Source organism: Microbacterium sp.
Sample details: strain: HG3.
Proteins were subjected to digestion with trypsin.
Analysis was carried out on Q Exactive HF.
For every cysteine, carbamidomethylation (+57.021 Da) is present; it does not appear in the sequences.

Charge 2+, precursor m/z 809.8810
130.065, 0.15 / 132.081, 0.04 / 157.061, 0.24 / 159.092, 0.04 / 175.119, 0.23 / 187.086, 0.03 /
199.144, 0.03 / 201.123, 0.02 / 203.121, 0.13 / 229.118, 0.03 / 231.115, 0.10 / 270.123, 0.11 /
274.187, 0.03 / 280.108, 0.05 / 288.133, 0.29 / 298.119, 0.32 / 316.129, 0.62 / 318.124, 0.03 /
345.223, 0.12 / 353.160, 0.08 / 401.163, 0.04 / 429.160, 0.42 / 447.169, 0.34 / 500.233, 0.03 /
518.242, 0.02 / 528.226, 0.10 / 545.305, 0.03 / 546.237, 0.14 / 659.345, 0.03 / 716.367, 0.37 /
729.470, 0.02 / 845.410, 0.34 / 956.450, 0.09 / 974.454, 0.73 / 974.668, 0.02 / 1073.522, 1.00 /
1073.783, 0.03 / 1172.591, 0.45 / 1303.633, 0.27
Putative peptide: EWMVVEEGNAEAVR [99%]
Elemental formula: C69H107N19O24S
Theoretical neutral mass: 1617.7457 Da
Bond coverage: 11 of 13
Protein match: Flagellar biosynthesis protein (NMQ05_08390, A0ACD4BAH4)
Location: 116-129
Stretches of unproven order: E1-W2, A10-E11
Explained peaks:
159.092 immonium W
175.119 y(1)
199.144 int VV
201.123 int VE-28
203.121 int MV-28
229.118 int VE
231.115 int MV
274.187 y(2)
288.133 a(2)
298.119 b(2)-18
316.129 b(2)
345.223 y(3)
429.160 b(3)-18
447.169 b(3)
518.242 a(4)
528.226 b(4)-18
545.305 y(5)
546.237 b(4)
659.345 y(6)
716.367 y(7)
845.410 y(8)
956.450 y(9)-18
974.454 y(9)
1073.522 y(10)
1172.591 y(11)
1303.633 y(12)